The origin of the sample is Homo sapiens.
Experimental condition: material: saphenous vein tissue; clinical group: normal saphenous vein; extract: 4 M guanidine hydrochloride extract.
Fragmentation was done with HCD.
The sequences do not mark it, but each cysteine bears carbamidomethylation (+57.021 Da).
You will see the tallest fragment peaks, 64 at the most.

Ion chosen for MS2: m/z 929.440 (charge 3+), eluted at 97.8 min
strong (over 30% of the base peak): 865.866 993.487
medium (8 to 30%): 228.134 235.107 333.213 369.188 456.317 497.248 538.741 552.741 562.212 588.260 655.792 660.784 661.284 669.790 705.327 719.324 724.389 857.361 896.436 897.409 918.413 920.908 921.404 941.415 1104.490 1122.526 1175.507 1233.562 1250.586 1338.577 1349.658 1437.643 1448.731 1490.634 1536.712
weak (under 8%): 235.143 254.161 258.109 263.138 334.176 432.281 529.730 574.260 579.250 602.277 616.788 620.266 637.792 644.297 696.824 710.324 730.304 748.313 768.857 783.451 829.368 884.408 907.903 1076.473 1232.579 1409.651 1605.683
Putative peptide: EDRKDGSCGVAYVVQEPGDYEVSVK
Confidence in the match: 99%
Calculated monoisotopic mass: 2785.2865 Da
Cleavages seen: 12 of 24
Taxon: Homo sapiens
Neutral mass: 2785.298 Da
Stretches of unproven order: E1-D5, G6-V10, G18-D19, Y20-E21, S23-K25
Labelled peaks: 228.134 int. VQ; 235.107 int. AY; 235.143 int. YV-28; 258.109 int. QE; 263.138 int. YV; 333.213 y3; 334.176 int. VAY; 432.281 y4; 497.248 y9^2; 552.741 b10^2; 562.212 int. PGDYE; 579.250 b11-18^2; 588.260 b11^2; 616.788 y11-18^2; 644.297 b5; 660.784 b12-18^2; 661.284 b12-17^2; 669.790 b12^2; 710.324 b13-18^2; 719.324 b13^2; 724.389 y6; 768.857 b14^2; 896.436 y8; 897.409 b16^2; 993.487 y9; 1122.526 y10; 1175.507 b11; 1232.579 y11-18; 1233.562 y11-17; 1250.586 y11; 1338.577 b12; 1349.658 y12; 1409.651 a13; 1437.643 b13; 1448.731 y13; 1536.712 b14